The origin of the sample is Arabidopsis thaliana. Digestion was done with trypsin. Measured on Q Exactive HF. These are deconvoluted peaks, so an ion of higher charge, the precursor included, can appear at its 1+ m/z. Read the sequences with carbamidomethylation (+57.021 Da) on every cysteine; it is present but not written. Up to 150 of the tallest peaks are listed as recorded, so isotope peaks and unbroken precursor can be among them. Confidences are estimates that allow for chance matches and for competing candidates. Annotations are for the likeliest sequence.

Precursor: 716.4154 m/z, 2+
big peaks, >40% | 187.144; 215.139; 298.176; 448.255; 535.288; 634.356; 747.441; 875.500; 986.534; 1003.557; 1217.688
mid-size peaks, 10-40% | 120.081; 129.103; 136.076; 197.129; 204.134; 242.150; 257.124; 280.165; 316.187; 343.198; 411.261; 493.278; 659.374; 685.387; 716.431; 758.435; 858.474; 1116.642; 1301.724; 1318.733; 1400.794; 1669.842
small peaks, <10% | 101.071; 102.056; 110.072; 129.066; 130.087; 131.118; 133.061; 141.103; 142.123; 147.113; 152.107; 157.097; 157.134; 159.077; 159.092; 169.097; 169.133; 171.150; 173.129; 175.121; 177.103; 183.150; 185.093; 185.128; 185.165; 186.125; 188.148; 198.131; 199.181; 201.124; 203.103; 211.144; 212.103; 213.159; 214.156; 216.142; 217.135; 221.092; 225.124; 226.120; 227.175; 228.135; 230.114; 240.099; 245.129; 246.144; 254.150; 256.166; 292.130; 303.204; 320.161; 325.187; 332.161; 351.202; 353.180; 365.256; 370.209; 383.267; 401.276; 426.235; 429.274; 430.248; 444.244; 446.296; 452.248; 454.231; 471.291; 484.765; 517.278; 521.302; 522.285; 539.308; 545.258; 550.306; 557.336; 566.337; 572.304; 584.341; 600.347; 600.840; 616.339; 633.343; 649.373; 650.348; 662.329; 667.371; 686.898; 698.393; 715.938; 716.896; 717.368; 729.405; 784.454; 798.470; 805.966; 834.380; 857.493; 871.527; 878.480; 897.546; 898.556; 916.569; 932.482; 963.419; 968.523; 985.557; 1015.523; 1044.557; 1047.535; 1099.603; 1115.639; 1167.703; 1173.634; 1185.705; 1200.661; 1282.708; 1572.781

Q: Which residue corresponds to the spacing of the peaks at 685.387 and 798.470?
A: The difference is 113.083, which corresponds to leucine or isoleucine (L/I), residue mass 113.084.

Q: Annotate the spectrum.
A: 101.071 Imm-Q | 120.081 Imm-F | 129.103 y1-H2O | 130.087 y1-NH3 | 147.113 y1 | 157.097 internal SP-CO | 185.093 internal SP | 185.165 internal IV-CO | 186.125 y2-H2O | 187.144 a2 | 188.148 a2 M+1 | 197.129 b2-H2O | 198.131 b2-H2O M+1 | 203.103 internal TT | 204.134 y2 | 213.159 internal IV | 214.156 internal LQ-CO | 215.139 b2 | 216.142 b2 M+1 | 217.135 internal PF-CO | 242.150 internal LQ | 245.129 internal PF | 257.124 internal QQ | 298.176 b3-H2O | 316.187 b3 | 325.187 internal TLQ-H2O | 332.161 internal SPF | 343.198 internal TLQ | 351.202 y3 | 370.209 internal LQQ | 401.276 a4 | 411.261 b4-H2O | 429.274 b4 | 430.248 y4-H2O | 444.244 internal TTLQ | 448.255 y4 | 493.278 y9-H2O 2+ | 517.278 y5-H2O | 535.288 y5 | 550.306 y10-NH3 2+ | 600.347 y11-H2O 2+ | 600.840 y11-NH3 2+ | 634.356 y6 | 667.371 b6-H2O | 685.387 b6 | 747.441 y7 | 798.470 b7 | 857.493 y8-H2O | 858.474 y8-NH3 | 875.500 y8 | 897.546 b8 | 986.534 y9-NH3 | 1003.557 y9 | 1116.642 y10 | 1200.661 y11-NH3 | 1217.688 y11 | 1318.733 y12

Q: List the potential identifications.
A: ITTLQQIVSPFGK
Chance of being right: 99%

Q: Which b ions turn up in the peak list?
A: b2, b3, b4, b6, b7 and b8.

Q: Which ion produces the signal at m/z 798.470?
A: m/z: 798.470 | Ion: b7 | Description: the first 7 residues (ITTLQQI), charge 1+